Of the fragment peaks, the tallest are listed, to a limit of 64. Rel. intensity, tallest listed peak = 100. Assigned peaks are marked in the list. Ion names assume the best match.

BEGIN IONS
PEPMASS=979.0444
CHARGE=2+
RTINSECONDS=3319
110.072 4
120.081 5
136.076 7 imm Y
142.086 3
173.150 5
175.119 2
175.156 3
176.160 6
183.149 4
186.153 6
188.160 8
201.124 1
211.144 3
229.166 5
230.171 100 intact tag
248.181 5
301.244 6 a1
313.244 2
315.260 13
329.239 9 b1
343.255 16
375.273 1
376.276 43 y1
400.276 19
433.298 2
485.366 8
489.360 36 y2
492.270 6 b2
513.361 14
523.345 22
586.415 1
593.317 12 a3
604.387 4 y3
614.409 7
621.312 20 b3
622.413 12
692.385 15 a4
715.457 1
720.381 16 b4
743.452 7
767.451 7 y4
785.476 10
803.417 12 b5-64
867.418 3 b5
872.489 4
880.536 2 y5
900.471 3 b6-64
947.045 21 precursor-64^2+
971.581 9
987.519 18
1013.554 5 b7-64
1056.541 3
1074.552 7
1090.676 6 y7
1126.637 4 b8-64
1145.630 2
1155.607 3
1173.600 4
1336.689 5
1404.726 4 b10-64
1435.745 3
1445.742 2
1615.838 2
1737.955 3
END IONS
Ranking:
#1 [+229.1629]-VM[+31.9898]EVM[+15.9949]PLIYDLK[+229.1629], 90%
Modifications: a TMT 6/10/11-plex tag on the N-terminus, dioxidation on M2, oxidation on M5 and a TMT 6/10/11-plex tag on K12; Chemical formula: C83[13C]8H151N15[15N]2O25S2; Monoisotopic mass: 1956.0718 Da; Precursor mass error: +1.3 ppm; Backbone bonds with an ion: 10 of 11; Source protein: Pyruvate dehydrogenase phosphatase regulatory subunit, mitochondrial (Pdpr, Q7TSQ8); Location: 433-444; Protein's organism: Mus musculus; Precursor neutral mass: 1956.074 Da

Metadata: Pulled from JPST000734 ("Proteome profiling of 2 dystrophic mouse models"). Biological source: Mus musculus. Proteome profiling of tibialis anterior muscle from wild-type C57BL/6 mice and two dystrophin-deficient Duchenne muscular dystrophy models (mdx and mdx52) at three ages, with three mice per group. Each age was analysed as one TMT10 set containing all three genotypes, then fractionated by peptide isoelectric focusing. Experimental condition: strain: C57BL/6 background; material: tibialis anterior muscle; health: mixed: healthy and Duchenne muscular dystrophy models; multiplexed genotypes: wild type, mdx, mdx52 (3 mice each); fraction: IEF fraction 42. Cleavage enzyme: trypsin. Precursors were fragmented using HCD; instrument: Q Exactive.